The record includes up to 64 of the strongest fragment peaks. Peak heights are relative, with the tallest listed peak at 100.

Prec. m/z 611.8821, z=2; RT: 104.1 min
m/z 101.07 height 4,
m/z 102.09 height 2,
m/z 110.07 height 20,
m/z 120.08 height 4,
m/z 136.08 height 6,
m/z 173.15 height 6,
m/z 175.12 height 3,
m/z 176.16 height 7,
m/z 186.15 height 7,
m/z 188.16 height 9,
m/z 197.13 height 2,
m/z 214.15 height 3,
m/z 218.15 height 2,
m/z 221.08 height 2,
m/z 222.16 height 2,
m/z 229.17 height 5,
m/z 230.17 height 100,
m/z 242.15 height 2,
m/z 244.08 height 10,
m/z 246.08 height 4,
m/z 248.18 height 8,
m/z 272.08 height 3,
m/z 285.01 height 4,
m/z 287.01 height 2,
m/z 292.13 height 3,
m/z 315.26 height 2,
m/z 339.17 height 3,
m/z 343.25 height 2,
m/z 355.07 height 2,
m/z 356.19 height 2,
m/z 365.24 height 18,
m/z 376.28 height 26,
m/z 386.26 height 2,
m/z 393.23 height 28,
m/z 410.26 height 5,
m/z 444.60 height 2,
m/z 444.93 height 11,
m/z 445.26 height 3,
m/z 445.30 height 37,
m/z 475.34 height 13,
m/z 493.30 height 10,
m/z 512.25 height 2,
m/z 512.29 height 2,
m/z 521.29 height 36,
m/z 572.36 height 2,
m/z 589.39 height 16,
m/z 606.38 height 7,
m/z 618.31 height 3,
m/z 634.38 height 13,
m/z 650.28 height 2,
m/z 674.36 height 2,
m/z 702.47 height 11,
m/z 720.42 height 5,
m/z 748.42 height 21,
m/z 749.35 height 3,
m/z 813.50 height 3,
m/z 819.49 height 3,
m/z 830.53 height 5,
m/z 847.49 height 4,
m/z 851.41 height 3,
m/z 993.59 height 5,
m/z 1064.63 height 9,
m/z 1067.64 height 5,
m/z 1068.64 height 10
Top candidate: (+229.16)-YGAQVVK(+229.16) [60%]; or something else [40%]
Measured neutral mass: 1221.750 Da
Peak assignments:
mz,ion
230.17,intact tag
521.29,b3
393.23,b1
376.28,y1
748.42,b5
365.24,a1
475.34,y2
702.47,y4
493.30,a3
136.08,immonium Y
720.42,a5
830.53,y6
847.49,b6
101.07,immonium Q
819.49,a6
813.50,y6-17
356.19,int GAQV

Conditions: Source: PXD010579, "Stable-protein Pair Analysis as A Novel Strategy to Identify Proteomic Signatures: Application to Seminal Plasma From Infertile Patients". This sample is of Homo sapiens origin. Recorded for this sample: material: seminal plasma. Enzymatic digestion was performed using trypsin. Tandem mass spectra were obtained on LTQ Orbitrap Velos by means of HCD fragmentation.